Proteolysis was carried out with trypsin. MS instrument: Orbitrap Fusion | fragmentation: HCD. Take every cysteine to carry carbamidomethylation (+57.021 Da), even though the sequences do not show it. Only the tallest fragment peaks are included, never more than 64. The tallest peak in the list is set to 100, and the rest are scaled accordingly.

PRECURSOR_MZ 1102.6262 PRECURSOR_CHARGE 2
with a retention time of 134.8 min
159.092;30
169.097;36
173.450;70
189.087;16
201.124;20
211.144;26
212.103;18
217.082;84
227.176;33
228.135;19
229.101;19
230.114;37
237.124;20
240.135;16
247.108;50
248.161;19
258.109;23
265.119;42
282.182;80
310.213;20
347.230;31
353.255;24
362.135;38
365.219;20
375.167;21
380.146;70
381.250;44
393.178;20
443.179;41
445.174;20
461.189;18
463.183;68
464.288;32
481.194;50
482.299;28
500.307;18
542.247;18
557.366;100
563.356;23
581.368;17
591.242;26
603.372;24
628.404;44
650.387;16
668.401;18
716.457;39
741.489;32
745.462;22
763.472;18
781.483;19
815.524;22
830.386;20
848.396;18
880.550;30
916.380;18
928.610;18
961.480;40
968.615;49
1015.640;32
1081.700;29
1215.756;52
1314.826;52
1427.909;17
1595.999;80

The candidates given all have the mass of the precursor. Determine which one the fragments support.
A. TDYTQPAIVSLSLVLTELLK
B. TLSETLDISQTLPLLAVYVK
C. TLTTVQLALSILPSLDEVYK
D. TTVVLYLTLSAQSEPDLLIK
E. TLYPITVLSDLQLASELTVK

Option A, TDYTQPAIVSLSLVLTELLK.

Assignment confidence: 99%
Peak identities:
* 189.087 = a2
* 217.082 = b2
* 282.182 = internal PAI
* 362.135 = b3-H2O
* 375.167 = internal YTQ-H2O
* 380.146 = b3
* 381.250 = internal PAIV
* 393.178 = internal YTQ
* 463.183 = b4-H2O
* 481.194 = b4
* 581.368 = internal PAIVSL
* 591.242 = b5-H2O
* 603.372 = y5
* 716.457 = y6
* 815.524 = y7
* 928.610 = y8
* 1015.640 = y9
* 1215.756 = y11
* 1314.826 = y12
* 1427.909 = y13
* 1595.999 = y15